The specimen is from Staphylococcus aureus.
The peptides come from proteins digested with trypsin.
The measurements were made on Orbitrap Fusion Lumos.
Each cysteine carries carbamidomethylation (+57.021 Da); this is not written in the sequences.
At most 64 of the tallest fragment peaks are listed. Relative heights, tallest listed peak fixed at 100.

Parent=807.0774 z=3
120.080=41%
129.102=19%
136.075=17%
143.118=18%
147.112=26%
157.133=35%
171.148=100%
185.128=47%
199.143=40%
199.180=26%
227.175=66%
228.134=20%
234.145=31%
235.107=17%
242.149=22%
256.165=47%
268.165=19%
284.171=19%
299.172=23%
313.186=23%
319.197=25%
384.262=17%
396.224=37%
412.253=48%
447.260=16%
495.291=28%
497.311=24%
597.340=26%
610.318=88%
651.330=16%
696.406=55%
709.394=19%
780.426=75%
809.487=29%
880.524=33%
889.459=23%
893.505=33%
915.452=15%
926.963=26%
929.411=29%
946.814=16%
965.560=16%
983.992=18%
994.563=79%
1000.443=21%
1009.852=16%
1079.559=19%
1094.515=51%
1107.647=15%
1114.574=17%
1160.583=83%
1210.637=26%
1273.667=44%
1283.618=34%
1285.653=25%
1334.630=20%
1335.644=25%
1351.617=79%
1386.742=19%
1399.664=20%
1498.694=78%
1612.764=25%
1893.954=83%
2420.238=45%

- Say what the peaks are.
  1893.954: b17
994.563: y9
696.406: y6
412.253: internal INAI
120.080: immonium F
880.524: y8
809.487: y7
147.112: y1
597.340: y5
889.459: y16-NH3++
299.172: y5++
284.171: y2
129.102: y1-H2O
235.107: b2
1107.647: y10

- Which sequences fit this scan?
  FSFNELTTENEINAIVAEIHK
Estimated probability: 99%
Could also be: none in contention